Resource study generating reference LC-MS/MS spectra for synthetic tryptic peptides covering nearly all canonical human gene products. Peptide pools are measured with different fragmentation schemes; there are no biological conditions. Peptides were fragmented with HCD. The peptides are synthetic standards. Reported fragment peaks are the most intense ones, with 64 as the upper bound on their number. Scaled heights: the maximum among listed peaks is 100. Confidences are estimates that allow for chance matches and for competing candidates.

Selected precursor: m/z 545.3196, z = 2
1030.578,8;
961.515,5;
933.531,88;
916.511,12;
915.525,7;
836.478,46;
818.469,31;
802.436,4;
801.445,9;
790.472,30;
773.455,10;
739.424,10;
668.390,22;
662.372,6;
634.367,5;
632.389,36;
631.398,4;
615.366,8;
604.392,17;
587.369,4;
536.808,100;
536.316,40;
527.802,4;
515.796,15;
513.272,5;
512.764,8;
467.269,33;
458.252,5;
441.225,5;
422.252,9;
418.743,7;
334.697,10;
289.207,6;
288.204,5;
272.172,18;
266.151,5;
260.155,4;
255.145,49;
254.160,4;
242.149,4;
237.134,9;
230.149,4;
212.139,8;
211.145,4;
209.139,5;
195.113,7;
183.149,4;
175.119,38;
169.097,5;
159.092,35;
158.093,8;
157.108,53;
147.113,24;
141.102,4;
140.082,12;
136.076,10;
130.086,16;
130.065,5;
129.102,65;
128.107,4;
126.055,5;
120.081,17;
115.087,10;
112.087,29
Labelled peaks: 175.119 y1 | 272.172 y2 | 458.252 y3 | 668.390 y5 | 334.697 y5++ | 739.424 y6 | 836.478 y7 | 418.743 y7++ | 933.531 y8 | 467.269 y8++ | 254.160 b2 | 422.252 b4 | 260.155 b5++ | 632.389 b6 | 818.469 b7 | 915.525 b8 | 157.108 y1-H2O | 158.093 y1-NH3 | 255.145 y2-NH3 | 441.225 y3-NH3 | 916.511 y8-NH3 | 237.134 b2-NH3 | 615.366 b6-NH3 | 801.445 b7-NH3 | 604.392 a6 | 790.472 a7 | 536.316 precursor-H2O++ | 536.808 precursor-NH3++ | 141.102 int. PA-CO | 169.097 int. PA | 183.149 int. PL-CO | 195.113 int. PP | 211.145 int. PL | 266.151 int. PPA | 112.087 Imm-R-NH3 | 159.092 Imm-W
Interpretation: RPPAPLWPR (prob. 0.99)
Molecular formula: C52H80N16O10
Calculated mass: 1088.6243 Da
Error: +0.3 ppm
Explained intensity: 74%
Precursor neutral mass: 1088.625 Da
Order taken from the database: none